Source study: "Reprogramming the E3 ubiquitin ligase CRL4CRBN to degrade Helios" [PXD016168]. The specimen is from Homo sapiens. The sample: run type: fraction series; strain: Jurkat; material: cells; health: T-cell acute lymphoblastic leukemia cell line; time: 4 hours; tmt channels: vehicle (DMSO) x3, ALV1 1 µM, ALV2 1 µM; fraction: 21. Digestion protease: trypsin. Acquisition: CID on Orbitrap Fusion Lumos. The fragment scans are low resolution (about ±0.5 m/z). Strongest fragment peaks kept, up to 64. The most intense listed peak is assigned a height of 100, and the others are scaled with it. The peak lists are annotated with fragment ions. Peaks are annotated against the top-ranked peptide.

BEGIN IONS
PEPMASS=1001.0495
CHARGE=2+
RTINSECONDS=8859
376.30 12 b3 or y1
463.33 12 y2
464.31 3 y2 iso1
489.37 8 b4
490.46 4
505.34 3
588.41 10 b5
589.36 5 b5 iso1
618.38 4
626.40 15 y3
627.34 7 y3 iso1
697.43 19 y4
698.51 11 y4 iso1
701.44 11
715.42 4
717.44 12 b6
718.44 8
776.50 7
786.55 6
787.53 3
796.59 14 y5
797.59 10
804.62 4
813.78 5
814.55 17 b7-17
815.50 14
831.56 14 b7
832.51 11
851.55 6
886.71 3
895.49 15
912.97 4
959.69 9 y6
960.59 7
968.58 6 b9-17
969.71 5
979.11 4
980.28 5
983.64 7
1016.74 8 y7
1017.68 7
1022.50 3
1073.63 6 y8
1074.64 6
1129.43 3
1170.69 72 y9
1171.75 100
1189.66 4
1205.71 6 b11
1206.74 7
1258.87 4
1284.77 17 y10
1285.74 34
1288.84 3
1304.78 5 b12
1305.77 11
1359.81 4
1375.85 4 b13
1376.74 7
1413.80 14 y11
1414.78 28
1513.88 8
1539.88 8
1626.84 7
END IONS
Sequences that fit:
  LVYLVENPGGYVAYSK[TMT6plex] (prob. 99%)
Modifications: a TMT 6/10/11-plex tag on K16
Molecular formula: C92[13C]4H146N19[15N]O26
Monoisotopic mass: 2000.0822 Da
Explained intensity: 44%
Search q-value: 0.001
Source protein: Transferrin receptor protein 1 (TFRC, P02786)
Protein positions: 209-224
Taxon: Homo sapiens
Observed mass: 2000.084 Da
Residues the ladder does not order: L1-L4, S15-K16